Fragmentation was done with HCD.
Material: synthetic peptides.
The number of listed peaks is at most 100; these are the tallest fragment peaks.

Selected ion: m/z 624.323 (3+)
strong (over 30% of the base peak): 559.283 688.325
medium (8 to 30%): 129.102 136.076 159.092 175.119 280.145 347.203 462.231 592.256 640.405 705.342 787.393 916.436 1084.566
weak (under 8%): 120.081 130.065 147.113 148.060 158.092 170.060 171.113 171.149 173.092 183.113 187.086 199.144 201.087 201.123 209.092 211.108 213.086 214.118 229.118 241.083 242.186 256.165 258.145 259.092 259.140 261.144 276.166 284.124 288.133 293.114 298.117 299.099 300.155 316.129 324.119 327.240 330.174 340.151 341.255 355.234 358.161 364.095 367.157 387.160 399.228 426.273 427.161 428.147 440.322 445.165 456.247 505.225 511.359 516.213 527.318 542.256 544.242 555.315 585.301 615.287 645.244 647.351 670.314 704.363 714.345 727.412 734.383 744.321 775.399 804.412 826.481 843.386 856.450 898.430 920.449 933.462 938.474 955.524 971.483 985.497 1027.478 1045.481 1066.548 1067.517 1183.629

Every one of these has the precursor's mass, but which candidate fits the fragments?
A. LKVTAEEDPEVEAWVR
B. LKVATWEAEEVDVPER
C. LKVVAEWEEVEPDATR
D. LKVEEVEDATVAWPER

The answer is C, LKVVAEWEEVEPDATR. Matches among the b and y ions: 5 for A, 3 for B, 19 for C and 3 for D.

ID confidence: 0.99
Fragment assignments: 158.092 = y1-NH3 | 159.092 = immonium W | 171.113 = internal VA | 171.149 = internal VV-CO | 173.092 = internal AT | 175.119 = y1 | 199.144 = internal VV | 201.087 = internal AE | 201.123 = internal EV-CO | 211.108 = internal EV-H2O | 213.086 = internal PD | 229.118 = internal EV | 241.083 = internal EE-H2O | 242.186 = b2 | 259.092 = internal EE | 259.140 = y2-NH3 | 276.166 = y2 | 280.145 = y5++ | 284.124 = internal PDA | 288.133 = internal EW-CO | 298.117 = internal EW-H2O | 300.155 = internal VAE | 316.129 = internal EW | 327.240 = internal KVV | 330.174 = y3-NH3 | 340.151 = internal EEV-H2O | 341.255 = b3 | 347.203 = y3 | 358.161 = internal EEV | 440.322 = b4 | 462.231 = y4 | 511.359 = b5 | 542.256 = y5-NH3 | 544.242 = internal WEEV | 559.283 = y5 | 640.405 = b6 | 670.314 = y6-H2O | 688.325 = y6 | 787.393 = y7 | 826.481 = b7 | 898.430 = y8-H2O | 916.436 = y8 | 955.524 = b8 | 1045.481 = y9 | 1066.548 = b9-H2O | 1084.566 = b9 | 1183.629 = b10
Looks chimeric with: FKEVAEAYEVLSNDEK [z=3] - 147.113 = y1 | 505.225 = y4 | 592.256 = y5 | 704.363 = b6 | 705.342 = y6 | 775.399 = b7 | 804.412 = y7